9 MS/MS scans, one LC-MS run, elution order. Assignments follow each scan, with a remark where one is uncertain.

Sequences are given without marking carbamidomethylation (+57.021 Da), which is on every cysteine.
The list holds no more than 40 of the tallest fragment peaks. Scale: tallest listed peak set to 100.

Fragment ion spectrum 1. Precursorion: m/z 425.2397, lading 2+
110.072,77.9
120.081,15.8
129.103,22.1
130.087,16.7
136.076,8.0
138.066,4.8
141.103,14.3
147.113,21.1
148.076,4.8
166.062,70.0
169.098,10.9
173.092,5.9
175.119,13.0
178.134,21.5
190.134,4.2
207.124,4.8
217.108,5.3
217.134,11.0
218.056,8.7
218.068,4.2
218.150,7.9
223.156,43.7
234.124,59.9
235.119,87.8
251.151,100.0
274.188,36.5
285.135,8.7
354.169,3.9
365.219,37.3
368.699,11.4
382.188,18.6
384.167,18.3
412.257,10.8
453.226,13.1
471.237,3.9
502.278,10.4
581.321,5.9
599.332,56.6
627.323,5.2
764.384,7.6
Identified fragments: 251.151 b_2, 235.119 internal HP, 110.072 imm. H, 599.332 y_5, 223.156 a_2, 365.219 y_3, 129.103 y_1-H2O, 147.113 y_1, 382.188 internal PHF, 130.087 y_1-NH3, 120.081 imm. F, 453.226 internal PHFA, 368.699 y_6(2+), 502.278 y_4, 285.135 internal HF, 218.150 y_2, 207.124 internal HP-CO
Ranking: {"LHPHFAK": "confident"}

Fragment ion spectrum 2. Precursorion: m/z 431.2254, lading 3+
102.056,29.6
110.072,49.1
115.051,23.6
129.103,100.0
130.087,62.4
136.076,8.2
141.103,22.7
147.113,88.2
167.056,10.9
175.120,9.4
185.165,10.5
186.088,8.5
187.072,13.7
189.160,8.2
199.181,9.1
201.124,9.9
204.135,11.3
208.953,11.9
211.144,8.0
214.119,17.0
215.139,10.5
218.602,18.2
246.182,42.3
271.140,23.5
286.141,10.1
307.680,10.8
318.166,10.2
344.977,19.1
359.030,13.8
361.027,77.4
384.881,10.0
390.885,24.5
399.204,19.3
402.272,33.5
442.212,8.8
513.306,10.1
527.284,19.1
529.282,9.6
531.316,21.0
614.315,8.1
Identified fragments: 129.103 y_1-H2O, 147.113 y_1, 130.087 y_1-NH3, 246.182 y_2, 402.272 y_4, 102.056 imm. E, 531.316 y_5, 513.306 y_5-H2O, 286.141 internal EGV, 614.315 b_4
Ranking: {"LK(+114.04)EEM(+15.99)EGVVK": "probable"}

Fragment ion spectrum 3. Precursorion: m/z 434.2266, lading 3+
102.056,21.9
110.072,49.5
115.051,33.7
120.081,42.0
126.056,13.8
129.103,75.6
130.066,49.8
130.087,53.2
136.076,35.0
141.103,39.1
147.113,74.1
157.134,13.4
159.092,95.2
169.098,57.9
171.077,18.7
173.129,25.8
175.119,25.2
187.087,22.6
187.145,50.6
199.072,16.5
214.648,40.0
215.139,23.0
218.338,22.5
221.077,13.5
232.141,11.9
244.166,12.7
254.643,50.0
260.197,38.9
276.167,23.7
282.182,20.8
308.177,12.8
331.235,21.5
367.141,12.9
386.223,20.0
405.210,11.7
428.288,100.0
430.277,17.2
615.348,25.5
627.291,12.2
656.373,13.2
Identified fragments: 428.288 y_4, 159.092 imm. W, 129.103 y_1-H2O, 147.113 y_1, 130.087 y_1-NH3, 214.648 y_4(2+), 260.197 y_2, 102.056 a_1, 331.235 y_3, 282.182 internal PAI, 199.072 b_2-H2O, 656.373 y_6, 627.291 b_4-H2O
Ranking: {"ESWK(+114.04)NNPAIK": "probable"}

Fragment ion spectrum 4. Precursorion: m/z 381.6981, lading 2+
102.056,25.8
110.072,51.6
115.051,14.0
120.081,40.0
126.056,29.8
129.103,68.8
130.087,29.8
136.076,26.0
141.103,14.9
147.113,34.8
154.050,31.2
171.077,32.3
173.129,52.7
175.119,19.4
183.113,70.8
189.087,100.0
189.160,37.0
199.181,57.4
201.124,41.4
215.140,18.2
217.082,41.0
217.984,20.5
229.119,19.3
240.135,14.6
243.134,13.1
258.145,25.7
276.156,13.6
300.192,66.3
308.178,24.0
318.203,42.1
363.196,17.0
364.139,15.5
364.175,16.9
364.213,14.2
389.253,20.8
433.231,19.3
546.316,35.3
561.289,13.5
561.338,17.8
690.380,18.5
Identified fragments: -
Ranking: not identified

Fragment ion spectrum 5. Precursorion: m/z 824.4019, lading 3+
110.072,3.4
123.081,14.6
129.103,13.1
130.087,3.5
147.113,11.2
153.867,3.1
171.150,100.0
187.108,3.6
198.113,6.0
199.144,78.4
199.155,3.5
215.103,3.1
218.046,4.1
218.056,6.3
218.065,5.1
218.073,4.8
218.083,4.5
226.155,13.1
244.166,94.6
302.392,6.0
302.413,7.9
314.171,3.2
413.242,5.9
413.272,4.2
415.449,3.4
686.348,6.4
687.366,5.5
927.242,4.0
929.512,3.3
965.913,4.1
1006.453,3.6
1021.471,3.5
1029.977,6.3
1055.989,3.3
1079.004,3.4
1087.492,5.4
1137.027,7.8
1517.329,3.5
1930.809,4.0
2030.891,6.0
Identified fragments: 171.150 a_2, 244.166 y_2, 199.144 b_2, 129.103 y_1-H2O, 226.155 y_2-H2O, 147.113 y_1, 1137.027 y_20(2+), 1029.977 y_18(2+), 413.242 b_4, 687.366 y_6, 1087.492 y_19(2+), 187.108 internal VD-CO, 130.087 y_1-NH3, 110.072 imm. H, 929.512 y_7, 314.171 internal VVD, 215.103 internal VD
Ranking: {"VVVDGSGQCHSTDTVK(+114.04)NTLDPK": "probable"}

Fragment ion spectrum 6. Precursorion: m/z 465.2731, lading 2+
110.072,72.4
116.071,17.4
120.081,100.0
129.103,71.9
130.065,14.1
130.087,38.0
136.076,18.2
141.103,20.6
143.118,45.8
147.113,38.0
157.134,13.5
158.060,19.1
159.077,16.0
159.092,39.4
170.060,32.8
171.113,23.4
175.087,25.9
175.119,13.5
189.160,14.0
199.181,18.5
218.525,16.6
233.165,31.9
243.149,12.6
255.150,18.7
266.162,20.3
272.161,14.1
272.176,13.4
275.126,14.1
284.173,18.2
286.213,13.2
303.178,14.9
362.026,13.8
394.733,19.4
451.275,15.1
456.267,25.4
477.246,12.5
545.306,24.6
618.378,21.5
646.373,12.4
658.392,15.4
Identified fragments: 456.267 precursor-H2O(2+), 545.306 y_4, 159.077 b_2, 658.392 y_5, 303.178 y_2, 272.161 b_3, 175.119 y_1
Ranking: {"SALIIEQR": "likely"}

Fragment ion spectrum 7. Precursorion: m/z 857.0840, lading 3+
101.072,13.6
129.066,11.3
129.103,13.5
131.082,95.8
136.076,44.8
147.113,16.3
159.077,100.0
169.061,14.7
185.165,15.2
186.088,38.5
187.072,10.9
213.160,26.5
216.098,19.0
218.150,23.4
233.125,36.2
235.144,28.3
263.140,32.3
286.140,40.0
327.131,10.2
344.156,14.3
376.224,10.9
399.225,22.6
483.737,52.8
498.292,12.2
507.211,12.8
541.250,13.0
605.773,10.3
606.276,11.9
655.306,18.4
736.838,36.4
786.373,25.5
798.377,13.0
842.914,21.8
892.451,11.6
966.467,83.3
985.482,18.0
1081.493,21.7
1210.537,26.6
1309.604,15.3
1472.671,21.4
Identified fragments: -
Ranking: unassigned

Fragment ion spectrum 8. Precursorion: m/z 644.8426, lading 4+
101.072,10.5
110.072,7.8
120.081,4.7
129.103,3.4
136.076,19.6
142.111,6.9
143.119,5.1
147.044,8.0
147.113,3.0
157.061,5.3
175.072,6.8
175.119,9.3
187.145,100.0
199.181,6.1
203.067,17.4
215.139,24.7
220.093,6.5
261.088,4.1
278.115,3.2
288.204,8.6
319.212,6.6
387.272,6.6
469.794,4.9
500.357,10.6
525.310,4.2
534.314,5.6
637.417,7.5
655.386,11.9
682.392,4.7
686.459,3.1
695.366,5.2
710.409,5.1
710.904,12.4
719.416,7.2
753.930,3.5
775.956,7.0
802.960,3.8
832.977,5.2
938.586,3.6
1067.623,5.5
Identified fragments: -
Ranking: not identified

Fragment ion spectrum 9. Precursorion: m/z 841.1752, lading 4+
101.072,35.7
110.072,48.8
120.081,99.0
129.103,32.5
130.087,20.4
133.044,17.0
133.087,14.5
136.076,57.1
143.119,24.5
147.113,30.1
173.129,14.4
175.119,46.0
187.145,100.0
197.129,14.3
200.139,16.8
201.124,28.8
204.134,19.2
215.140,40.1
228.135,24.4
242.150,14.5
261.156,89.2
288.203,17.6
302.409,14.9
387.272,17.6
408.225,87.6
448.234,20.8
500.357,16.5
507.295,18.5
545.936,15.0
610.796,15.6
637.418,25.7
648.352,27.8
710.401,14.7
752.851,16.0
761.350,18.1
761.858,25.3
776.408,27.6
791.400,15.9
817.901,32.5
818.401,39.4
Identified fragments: -
Ranking: no reliable match

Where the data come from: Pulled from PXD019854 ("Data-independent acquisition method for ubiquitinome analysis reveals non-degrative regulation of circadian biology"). This sample is of Homo sapiens origin. The study develops a data-independent acquisition workflow for antibody-enriched diGly (ubiquitin remnant) peptides and applies it to TNF signaling and the circadian ubiquitinome in human cell lines. Protein digestion was performed with trypsin. For these measurements the instrument was Q Exactive and fragmentation was done by HCD.